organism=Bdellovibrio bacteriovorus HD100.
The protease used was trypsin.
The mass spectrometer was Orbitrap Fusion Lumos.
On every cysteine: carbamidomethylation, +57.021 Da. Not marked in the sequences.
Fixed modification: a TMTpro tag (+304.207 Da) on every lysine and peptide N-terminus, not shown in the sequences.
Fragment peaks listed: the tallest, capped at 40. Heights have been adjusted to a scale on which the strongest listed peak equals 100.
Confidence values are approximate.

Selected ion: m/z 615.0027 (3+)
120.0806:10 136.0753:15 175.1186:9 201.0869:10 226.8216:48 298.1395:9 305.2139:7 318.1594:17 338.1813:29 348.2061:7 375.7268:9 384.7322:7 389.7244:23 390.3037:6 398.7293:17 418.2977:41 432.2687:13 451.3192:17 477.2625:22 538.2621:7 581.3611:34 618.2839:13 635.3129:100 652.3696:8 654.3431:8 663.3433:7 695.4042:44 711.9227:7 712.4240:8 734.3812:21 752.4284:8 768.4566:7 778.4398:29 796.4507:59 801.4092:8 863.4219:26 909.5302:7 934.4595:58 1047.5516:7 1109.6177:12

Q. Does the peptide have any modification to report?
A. No.

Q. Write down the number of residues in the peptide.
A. It has 13 residues.

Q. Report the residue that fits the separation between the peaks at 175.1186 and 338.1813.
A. Observed difference: 163.0627. Matching residue: tyrosine (Y). Residue mass: 163.0633.

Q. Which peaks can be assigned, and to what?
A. y1 175.1186 | y2 338.1813 | y4 538.2621 | y5 635.3129 | y5²⁺ 318.1594 | y6 734.3812 | y7 863.4219 | y8 934.4595 | y9 1047.5516 | b1 418.2977 | b2 581.3611 | b3 695.4042 | b4 796.4507 | b5 909.5302 | b7 1109.6177 | y5-NH3 618.2839 | b4-H2O 778.4398 | a1 390.3037 | a4 768.4566 | int(AE) 201.0869 | int(PAE) 298.1395 | Imm-Y 136.0753 | cleaved tag 305.2139

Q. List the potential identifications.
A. IYNTLAEVPAEYR (0.99)

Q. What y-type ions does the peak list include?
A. y1, y2, y4, y5, y6, y7, y8 and y9.

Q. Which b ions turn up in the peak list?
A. b1, b2, b3, b4, b5 and b7.